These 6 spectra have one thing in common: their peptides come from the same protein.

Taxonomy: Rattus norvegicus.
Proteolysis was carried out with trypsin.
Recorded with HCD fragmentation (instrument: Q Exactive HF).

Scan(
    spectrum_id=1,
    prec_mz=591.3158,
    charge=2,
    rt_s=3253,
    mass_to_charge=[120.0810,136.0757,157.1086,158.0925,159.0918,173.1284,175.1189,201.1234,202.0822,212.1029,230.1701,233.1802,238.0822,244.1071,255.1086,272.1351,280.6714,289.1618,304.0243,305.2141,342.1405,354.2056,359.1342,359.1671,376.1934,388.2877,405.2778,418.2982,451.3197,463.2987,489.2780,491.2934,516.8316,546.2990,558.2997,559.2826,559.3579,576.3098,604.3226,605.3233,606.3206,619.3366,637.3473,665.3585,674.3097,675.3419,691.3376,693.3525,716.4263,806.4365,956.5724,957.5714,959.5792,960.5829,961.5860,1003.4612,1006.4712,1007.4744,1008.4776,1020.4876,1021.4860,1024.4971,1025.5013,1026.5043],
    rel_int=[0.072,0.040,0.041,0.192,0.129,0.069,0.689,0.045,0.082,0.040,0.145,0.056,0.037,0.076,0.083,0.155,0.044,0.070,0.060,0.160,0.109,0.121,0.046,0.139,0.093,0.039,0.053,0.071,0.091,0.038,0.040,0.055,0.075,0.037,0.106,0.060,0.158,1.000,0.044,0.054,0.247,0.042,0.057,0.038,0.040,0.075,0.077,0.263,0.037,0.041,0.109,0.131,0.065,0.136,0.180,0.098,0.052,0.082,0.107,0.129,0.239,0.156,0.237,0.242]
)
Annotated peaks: 175.1189 y1 | 289.1618 y2 | 376.1934 y3 | 489.2780 y4 | 576.3098 y5 | 691.3376 y6 | 491.2934 b1 | 606.3206 b2 | 693.3525 b3 | 806.4365 b4 | 157.1086 y1-H2O | 158.0925 y1-NH3 | 272.1351 y2-NH3 | 359.1671 y3-NH3 | 558.2997 y5-H2O | 559.2826 y5-NH3 | 674.3097 y6-NH3 | 675.3419 b3-H2O | 463.2987 a1 | 665.3585 a3 | 173.1284 int(SI-CO) | 201.1234 int(SI) | 202.0822 int(SN) | 159.0918 immonium W | 305.2141 tag ion
Hits:
#1 (tmtpro)-WDSISNR (confident)

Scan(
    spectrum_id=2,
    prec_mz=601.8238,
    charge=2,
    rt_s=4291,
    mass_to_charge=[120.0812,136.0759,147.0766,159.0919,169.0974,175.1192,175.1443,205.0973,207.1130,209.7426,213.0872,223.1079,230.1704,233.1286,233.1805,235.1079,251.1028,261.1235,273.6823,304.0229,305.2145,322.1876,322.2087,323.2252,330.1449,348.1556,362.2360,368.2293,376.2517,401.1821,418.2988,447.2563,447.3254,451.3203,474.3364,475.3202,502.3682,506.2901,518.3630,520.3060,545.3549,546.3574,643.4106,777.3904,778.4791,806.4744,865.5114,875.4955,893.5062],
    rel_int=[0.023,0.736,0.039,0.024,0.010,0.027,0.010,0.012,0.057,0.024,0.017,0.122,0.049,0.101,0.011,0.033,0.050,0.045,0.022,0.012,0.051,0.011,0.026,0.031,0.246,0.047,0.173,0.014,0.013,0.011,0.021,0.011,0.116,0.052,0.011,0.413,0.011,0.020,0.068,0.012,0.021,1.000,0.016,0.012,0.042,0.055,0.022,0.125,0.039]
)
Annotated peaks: 147.0766 y2 | 362.2360 b1 | 475.3202 b2 | 546.3574 b3 | 643.4106 b4 | 806.4744 b5 | 893.5062 b6 | 875.4955 b6-H2O | 447.3254 a2 | 518.3630 a3 | 778.4791 a5 | 865.5114 a6 | 169.0974 int(AP) | 207.1130 int(YA-CO) | 223.1079 int(YS-CO) | 233.1286 int(PY-CO) | 235.1079 int(YA) | 251.1028 int(YS) | 261.1235 int(PY) | 330.1449 int(PYS-H2O) | 348.1556 int(PYS) | 136.0759 immonium Y | 305.2145 tag ion
Hits:
#1 (tmtpro)-GIAPYSYAG (confident)

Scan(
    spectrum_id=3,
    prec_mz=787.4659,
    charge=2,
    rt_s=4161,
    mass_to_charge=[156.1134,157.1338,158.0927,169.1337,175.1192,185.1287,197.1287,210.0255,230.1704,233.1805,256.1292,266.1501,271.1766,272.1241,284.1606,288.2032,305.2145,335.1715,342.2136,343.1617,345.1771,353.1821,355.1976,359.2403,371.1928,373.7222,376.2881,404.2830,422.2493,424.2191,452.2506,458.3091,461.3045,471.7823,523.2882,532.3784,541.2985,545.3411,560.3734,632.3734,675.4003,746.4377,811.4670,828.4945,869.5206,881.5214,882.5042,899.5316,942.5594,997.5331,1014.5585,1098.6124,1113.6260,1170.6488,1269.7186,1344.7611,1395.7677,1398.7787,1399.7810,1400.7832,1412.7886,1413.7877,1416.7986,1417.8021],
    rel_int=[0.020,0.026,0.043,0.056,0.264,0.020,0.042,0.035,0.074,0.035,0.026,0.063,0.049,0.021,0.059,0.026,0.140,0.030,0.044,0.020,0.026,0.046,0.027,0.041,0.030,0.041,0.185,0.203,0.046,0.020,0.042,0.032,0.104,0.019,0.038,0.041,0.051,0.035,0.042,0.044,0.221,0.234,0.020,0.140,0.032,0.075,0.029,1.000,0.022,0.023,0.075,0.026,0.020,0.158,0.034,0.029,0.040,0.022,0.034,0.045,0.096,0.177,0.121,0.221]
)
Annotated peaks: 175.1192 y1 | 288.2032 y2 | 359.2403 y3 | 458.3091 y4 | 545.3411 y5 | 632.3734 y6 | 828.4945 y8 | 899.5316 y9 | 1014.5585 y10 | 1113.6260 y11 | 1170.6488 y12 | 404.2830 b1 | 461.3045 b2 | 560.3734 b3 | 675.4003 b4 | 746.4377 b5 | 942.5594 b7 | 158.0927 y1-NH3 | 271.1766 y2-NH3 | 342.2136 y3-NH3 | 811.4670 y8-NH3 | 881.5214 y9-H2O | 882.5042 y9-NH3 | 997.5331 y10-NH3 | 1098.6124 b9-H2O | 376.2881 a1 | 532.3784 a3 | 157.1338 int(AL-CO) | 169.1337 int(PV-CO) | 185.1287 int(AL) | 197.1287 int(PV) | 266.1501 int(PVS-H2O) | 272.1241 int(GVD) | 284.1606 int(PVS) | 343.1617 int(GVDA) | 345.1771 int(SSVA) | 355.1976 int(APVS) | 371.1928 int(PVSS) | 541.2985 int(PVSSVA) | 305.2145 tag ion
Hits:
#1 (tmtpro)-VGVDAPVSSVALR (confident)

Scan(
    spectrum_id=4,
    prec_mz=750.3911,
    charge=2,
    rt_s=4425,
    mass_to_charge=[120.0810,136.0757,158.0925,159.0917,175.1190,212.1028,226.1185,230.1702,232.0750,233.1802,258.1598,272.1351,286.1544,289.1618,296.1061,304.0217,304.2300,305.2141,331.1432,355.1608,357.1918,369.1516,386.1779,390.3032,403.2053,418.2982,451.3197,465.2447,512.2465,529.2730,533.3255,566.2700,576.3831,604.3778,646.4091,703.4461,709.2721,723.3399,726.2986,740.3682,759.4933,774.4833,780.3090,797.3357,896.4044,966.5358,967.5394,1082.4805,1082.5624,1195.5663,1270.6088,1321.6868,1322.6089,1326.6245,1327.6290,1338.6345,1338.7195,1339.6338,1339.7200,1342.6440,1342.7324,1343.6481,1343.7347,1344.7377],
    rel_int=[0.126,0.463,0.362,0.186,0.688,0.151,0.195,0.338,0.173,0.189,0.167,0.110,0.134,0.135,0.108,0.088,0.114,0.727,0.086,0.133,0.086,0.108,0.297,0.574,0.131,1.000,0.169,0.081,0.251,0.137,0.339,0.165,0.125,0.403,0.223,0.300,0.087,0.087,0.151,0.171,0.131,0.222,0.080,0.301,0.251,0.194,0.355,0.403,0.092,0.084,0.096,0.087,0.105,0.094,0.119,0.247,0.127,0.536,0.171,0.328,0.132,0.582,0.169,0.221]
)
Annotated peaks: 175.1190 y1 | 289.1618 y3 | 403.2053 y4 | 566.2700 y5 | 726.2986 y6 | 797.3357 y7 | 896.4044 y8 | 1082.4805 y9 | 418.2982 b1 | 604.3778 b2 | 703.4461 b3 | 774.4833 b4 | 158.0925 y1-NH3 | 272.1351 y3-NH3 | 386.1779 y4-NH3 | 709.2721 y6-NH3 | 780.3090 y7-NH3 | 390.3032 a1 | 576.3831 a2 | 232.0750 int(AC(cam)) | 258.1598 int(WV-CO) | 286.1544 int(WV) | 331.1432 int(VAC(cam)) | 357.1918 int(WVA) | 136.0757 immonium Y | 159.0917 immonium W | 305.2141 tag ion
Hits:
#1 (tmtpro)-LWVAC(cam)YNGGR (confident)
Likely interfering peptide: (tmtpro)-IDIIPNPQER/2 at m/z 749.93, with 529.2730 y4 | 533.3255 b2 | 646.4091 b3 | 740.3682 y6 | 759.4933 b4 | 966.5358 y8

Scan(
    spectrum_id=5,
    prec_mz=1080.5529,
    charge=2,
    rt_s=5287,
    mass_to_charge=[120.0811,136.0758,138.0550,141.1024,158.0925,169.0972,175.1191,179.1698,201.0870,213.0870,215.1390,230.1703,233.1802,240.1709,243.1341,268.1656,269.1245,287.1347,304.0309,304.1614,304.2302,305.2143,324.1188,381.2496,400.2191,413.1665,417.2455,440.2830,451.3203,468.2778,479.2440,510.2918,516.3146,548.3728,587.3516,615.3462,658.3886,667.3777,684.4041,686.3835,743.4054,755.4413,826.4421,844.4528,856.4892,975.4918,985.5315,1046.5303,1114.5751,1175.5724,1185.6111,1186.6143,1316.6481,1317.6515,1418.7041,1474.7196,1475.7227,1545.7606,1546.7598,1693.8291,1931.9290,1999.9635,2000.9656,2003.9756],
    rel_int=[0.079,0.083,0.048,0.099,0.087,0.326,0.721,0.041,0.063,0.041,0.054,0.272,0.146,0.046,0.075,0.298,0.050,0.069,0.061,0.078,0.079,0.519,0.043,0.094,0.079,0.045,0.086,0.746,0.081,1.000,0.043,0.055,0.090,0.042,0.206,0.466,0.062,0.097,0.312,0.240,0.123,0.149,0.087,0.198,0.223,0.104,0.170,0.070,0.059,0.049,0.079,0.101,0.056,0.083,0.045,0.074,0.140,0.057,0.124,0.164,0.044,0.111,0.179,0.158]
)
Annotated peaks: 175.1191 y1 | 304.1614 y2 | 417.2455 y3 | 516.3146 y4 | 587.3516 y5 | 684.4041 y6 | 755.4413 y7 | 856.4892 y8 | 985.5315 y9 | 1114.5751 y10 | 1185.6111 y11 | 1316.6481 y12 | 1474.7196 y14 | 1545.7606 y15 | 468.2778 b1 | 615.3462 b2 | 686.3835 b3 | 743.4054 b4 | 844.4528 b5 | 975.4918 b6 | 1046.5303 b7 | 1175.5724 b8 | 158.0925 y1-NH3 | 287.1347 y2-NH3 | 400.2191 y3-NH3 | 667.3777 y6-NH3 | 826.4421 b5-H2O | 440.2830 a1 | 658.3886 a3 | 141.1024 int(AP-CO) | 169.0972 int(AP) | 201.0870 int(AE) | 215.1390 int(LE-CO) | 243.1341 int(LE) | 268.1656 int(PAV) | 381.2496 int(PAVL) | 510.2918 int(PAVLE) | 120.0811 immonium F | 136.0758 immonium Y | 305.2143 tag ion | 1186.6143 y11 13C | 1317.6515 y12 13C
Hits:
#1 (tmtpro)-YFAGTMAEETAPAVLER (confident)

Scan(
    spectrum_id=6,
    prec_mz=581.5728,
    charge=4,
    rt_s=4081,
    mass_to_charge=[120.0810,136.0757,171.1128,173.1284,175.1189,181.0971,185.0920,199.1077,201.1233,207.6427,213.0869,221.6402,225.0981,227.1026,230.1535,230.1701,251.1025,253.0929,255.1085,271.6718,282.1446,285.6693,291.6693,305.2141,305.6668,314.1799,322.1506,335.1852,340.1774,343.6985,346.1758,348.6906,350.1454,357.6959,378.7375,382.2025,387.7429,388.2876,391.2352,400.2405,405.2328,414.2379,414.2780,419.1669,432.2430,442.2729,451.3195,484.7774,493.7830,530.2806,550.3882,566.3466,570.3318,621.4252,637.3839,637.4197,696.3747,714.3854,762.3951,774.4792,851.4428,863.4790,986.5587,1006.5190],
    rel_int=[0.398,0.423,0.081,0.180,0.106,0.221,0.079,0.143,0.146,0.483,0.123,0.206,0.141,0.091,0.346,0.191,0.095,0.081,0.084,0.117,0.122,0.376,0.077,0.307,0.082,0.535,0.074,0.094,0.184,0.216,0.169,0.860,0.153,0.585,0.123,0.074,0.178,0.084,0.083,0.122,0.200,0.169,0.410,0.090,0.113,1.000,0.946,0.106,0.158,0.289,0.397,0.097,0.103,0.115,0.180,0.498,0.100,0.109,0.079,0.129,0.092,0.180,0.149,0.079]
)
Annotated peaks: 451.3195 y1 | 550.3882 y2 | 637.4197 y3 | 774.4792 y4 | 387.7429 y4++ | 986.5587 y6 | 493.7830 y6++ | 442.2729 b1 | 221.6402 b1++ | 570.3318 b2 | 285.6693 b2++ | 314.1799 b3++ | 714.3854 b4 | 357.6959 b4++ | 414.2379 b5++ | 378.7375 y4-H2O++ | 484.7774 y6-H2O++ | 305.6668 b3-NH3++ | 696.3747 b4-H2O | 348.6906 b4-H2O++ | 405.2328 b5-H2O++ | 530.2806 b7-H2O++ | 414.2780 a1 | 173.1284 int(SL-CO) | 185.0920 int(PD-CO) | 201.1233 int(SL) | 213.0869 int(PD) | 225.0981 int(HS) | 251.1025 int(YS) | 253.0929 int(DH) | 350.1454 int(PDH) | 120.0810 immonium F | 136.0757 immonium Y | 305.2141 tag ion
Hits:
#1 (tmtpro)-HQGSLYSLFPDHSVK(tmtpro) (confident)

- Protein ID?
  Regucalcin (Rgn, Q03336).

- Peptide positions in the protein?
  WDSISNR (42-48), VGVDAPVSSVALR (52-64), YFAGTMAEETAPAVLER (113-129), HQGSLYSLFPDHSVK (130-144), LWVACYNGGR (214-223), GIAPYSYAG (291-299).

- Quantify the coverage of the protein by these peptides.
  24%, that is 71 of 299 residues.